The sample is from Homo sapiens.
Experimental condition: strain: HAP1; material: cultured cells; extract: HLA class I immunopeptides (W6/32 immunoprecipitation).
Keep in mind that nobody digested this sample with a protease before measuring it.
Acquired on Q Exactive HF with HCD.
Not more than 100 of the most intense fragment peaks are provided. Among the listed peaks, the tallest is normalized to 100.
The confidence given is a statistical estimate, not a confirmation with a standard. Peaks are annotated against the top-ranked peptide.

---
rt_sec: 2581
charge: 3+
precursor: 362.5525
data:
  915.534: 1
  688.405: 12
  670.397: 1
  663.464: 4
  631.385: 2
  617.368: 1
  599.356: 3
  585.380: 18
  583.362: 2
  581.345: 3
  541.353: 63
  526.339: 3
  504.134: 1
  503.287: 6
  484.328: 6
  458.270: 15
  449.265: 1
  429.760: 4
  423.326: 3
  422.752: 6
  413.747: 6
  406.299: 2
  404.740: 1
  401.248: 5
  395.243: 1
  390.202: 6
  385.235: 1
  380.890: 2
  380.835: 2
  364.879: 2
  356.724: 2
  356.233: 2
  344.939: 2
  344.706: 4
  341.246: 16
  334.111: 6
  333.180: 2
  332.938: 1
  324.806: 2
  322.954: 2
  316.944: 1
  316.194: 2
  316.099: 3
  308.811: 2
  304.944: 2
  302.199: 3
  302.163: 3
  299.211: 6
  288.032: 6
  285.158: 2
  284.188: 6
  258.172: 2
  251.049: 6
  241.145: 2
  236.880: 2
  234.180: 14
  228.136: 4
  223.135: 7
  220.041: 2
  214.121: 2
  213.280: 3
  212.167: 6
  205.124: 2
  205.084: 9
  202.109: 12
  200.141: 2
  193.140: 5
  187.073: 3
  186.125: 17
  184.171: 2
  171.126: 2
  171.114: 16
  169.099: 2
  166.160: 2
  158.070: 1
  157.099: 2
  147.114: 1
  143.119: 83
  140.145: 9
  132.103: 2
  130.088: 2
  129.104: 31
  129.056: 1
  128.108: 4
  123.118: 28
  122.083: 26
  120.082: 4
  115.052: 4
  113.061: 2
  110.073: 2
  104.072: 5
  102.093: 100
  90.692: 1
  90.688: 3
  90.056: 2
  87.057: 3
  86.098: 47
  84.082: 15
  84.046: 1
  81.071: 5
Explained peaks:
y1 +A	90.056
y2 +D	205.084
y3 +K	333.180
y4 +G	390.202
y5 +L	503.287
y6 +K	631.385
y6 2+	316.194
y7 +G	688.405
y7 2+	344.706
y8 2+ +L	401.248
y9 2+ +G	429.760
y10 +G	915.534
y10 2+	458.270
b2 +AV	171.114
b3 +G	228.136
b4 +G	285.158
b7 +LGK	583.362
y2-H2O	187.073
y7-H2O	670.397
y10-H2O 2+	449.265
a2	143.119
a3	200.141
internal-VGG	214.121
internal-LGK	299.211
internal-GLGK	356.233
imm K-NH3	84.082
imm L/I	86.098
Candidate: AVGGLGKLGKDA, probability 0.99
Elemental formula: C47H84N14O15
Calculated mass: 1084.6241 Da
Cleavages seen: 10 of 11
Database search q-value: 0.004
Species: Homo sapiens
Observed mass: 1084.636 Da
Order not shown by the fragments: A1-V2